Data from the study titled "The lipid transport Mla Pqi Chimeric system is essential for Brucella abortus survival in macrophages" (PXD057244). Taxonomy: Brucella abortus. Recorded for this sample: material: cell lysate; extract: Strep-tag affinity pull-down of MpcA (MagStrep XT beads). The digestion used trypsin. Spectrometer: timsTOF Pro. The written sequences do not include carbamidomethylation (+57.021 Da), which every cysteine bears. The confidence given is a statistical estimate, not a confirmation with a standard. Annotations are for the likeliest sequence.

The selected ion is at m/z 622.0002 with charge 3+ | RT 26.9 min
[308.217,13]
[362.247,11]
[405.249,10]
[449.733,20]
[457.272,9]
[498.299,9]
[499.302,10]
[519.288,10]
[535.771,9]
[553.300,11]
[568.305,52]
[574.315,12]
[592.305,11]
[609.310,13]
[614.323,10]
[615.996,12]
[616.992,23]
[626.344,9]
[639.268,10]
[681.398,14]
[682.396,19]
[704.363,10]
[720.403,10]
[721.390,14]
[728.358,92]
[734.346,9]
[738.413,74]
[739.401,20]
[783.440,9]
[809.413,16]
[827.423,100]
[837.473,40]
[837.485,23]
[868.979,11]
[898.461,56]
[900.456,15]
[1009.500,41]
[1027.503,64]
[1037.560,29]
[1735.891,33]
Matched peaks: 498.299 y4 | 728.358 y6 | 827.423 y7 | 898.461 y8 | 449.733 y8++ | 1027.503 y9 | 592.305 y11++ | 1735.891 y16 | 568.305 b5 | 681.398 b6 | 738.413 b7 | 837.485 b8 | 1037.560 b10 | 519.288 b10++ | 626.344 b12++ | 809.413 y7-H2O | 1009.500 y9-H2O | 704.363 y13-NH3++ | 720.403 b7-H2O | 721.390 b7-NH3 | 615.996 p-H2O+++ | 553.300 internal-PVDQL
Candidate sequences:
1) KPVDQLGVEAVDDHTLK - 99%
PTMs: none; Molecular formula: C81H134N22O28; Theoretical neutral mass: 1862.9738 Da; Error: +2.7 ppm; Explained intensity: 74%; Cleavages seen: 10 of 16; Neutral mass: 1862.979 Da